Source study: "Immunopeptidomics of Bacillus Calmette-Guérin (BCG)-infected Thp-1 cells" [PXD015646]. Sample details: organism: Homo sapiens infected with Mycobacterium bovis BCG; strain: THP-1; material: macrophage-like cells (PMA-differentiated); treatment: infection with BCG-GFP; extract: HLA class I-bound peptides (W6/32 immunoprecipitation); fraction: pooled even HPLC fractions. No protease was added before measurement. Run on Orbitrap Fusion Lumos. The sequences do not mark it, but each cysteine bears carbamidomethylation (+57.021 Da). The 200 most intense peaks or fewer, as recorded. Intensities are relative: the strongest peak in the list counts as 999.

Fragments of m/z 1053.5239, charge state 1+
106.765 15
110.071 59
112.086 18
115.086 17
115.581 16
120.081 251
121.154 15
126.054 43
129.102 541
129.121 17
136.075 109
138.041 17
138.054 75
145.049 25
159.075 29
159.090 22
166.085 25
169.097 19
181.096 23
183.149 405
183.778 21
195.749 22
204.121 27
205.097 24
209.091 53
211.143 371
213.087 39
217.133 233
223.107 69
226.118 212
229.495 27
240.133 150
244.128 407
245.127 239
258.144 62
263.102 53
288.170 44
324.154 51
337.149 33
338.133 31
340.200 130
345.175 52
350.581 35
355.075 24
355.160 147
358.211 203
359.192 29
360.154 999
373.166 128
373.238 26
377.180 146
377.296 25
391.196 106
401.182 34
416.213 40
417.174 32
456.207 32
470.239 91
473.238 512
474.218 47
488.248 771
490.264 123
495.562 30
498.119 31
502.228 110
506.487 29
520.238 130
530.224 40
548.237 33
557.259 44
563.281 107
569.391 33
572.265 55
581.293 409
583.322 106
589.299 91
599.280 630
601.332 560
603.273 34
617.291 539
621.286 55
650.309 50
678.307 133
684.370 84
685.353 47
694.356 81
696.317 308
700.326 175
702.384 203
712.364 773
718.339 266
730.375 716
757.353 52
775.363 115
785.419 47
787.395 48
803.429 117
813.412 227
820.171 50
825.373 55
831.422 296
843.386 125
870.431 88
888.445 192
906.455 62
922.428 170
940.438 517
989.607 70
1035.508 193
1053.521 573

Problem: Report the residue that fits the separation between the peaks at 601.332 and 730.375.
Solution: With a residue mass of 129.043, glutamate (E) matches the gap of 129.043.

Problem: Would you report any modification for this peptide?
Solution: No reportable modification.

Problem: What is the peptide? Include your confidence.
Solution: LPFDKETGF - 0.99

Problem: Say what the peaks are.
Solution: y1 at 166.085, y2 at 223.107, y3 at 324.154, y5 at 581.293, y6 at 696.317, y7 at 843.386, y8 at 940.438, b2 at 211.143, b3 at 358.211, b4 at 473.238, b5 at 601.332, b6 at 730.375, b7 at 831.422, b8 at 888.445, y2-H2O at 205.097, y5-H2O at 563.281, y6-H2O at 678.307, y7-H2O at 825.373, y8-H2O at 922.428, b5-H2O at 583.322, b6-H2O at 712.364, b7-H2O at 813.412, b8-H2O at 870.431, a2 at 183.149, a6 at 702.384, a7 at 803.429, precursor-H2O at 1035.508, precursor at 1053.521, internal-TG at 159.075, internal-PF-CO at 217.133, internal-KE-H2O at 240.133, internal-DK at 244.128, internal-PF at 245.127, internal-KE at 258.144, internal-FD at 263.102, internal-KET at 359.192, internal-PFD at 360.154, internal-FDK at 391.196, internal-KETG at 416.213, internal-DKET at 474.218, internal-PFDK at 488.248, internal-FDKE at 520.238, internal-PFDKE at 617.291, internal-PFDKET at 718.339, imm(F) at 120.081

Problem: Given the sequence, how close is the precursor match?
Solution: That is an error of -1.2 ppm, since the calculated m/z is 1053.5251.

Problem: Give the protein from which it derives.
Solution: SRA stem-loop-interacting RNA-binding protein, mitochondrial (SLIRP, Q9GZT3, Homo sapiens), residues 50 to 58.

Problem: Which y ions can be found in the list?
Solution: y1, y2, y3, y5, y6, y7 and y8.

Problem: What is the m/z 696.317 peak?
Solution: At m/z 696.317 the ion is y6, which denotes the last 6 residues (DKETGF), charge 1+.